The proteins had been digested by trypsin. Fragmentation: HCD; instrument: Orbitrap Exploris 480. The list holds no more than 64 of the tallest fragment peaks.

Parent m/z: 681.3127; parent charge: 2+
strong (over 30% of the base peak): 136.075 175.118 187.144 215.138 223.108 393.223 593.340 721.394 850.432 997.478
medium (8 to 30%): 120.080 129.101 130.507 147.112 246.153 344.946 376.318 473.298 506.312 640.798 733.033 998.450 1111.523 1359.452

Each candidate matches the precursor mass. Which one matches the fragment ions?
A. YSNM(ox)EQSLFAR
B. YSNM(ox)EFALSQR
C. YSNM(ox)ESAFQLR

Answer: A, YSNM(ox)EQSLFAR. Tally of matched b and y ions: 9 for A, 5 for B and 5 for C.

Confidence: 99%
Interpreted peaks: 120.080 (imm. F), 136.075 (imm. Y), 175.118 (y1), 223.108 (a2), 246.153 (y2), 393.223 (y3), 506.312 (y4), 593.340 (y5), 721.394 (y6), 850.432 (y7), 997.478 (y8), 1111.523 (y9)